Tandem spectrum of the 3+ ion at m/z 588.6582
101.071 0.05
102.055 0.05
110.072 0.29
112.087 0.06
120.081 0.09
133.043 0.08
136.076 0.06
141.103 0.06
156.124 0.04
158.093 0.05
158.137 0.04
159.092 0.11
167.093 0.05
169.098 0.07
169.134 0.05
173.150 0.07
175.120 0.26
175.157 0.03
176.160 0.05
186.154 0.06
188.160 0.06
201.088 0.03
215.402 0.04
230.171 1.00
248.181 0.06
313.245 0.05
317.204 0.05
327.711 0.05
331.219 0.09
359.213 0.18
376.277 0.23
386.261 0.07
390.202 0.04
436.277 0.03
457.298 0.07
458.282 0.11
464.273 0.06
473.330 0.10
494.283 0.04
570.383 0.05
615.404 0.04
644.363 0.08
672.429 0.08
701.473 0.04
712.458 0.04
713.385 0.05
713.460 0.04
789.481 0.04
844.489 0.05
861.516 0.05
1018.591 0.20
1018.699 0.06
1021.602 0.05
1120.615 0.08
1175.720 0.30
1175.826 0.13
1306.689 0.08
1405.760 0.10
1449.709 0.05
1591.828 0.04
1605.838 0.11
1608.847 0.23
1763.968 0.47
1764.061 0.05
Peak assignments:
175.12  y1+
861.52  y6+
1120.62  y8+
1306.69  y9+
1405.76  y10+
359.21  b1+
458.28  b2+
644.36  b3+
158.09  y1-NH3+
844.49  y6-NH3+
331.22  a1+
1763.97  precursor+
102.06  E immonium
112.09  R-NH3 immonium
133.04  C(cam) immonium
159.09  W immonium
230.17  tag ion
Possible sequences:
- [+229.1629]-EVWC[+57.0215]VGTNGK[+229.1629]R 99%
Modifications: a TMT 6/10/11-plex tag on the N-terminus, carbamidomethylation on C4 and a TMT 6/10/11-plex tag on K10; Formula: C71[13C]8H128N20[15N]2O21S; Precursor mass error: -1.5 ppm; Share of listed intensity explained: 44%; Bonds covered: 5 of 10; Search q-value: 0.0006; Source protein: E3 ubiquitin-protein ligase TRIM41 (TRIM41, Q8WV44); Taxon: Homo sapiens; Neutral mass: 1762.953 Da; Residues whose order the peaks leave open: C4-V5, G6-K10

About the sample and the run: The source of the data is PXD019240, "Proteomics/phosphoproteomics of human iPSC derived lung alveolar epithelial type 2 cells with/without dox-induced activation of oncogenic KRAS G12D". Organism(s): Homo sapiens. Sample details: strain: iPSC line with NKX2-1 GFP and SFTPC tdTomato reporters; material: iPSC-derived alveolar epithelial type 2 cells; genotype: doxycycline-inducible KRAS G12D in AAVS1; extract: whole proteome; tmt mix: doxycycline vs vehicle. The sample was digested using trypsin. Mass spectrometer used: Q Exactive HF-X. Fragment peaks have been charge-reduced to 1+ wherever their charge could be determined.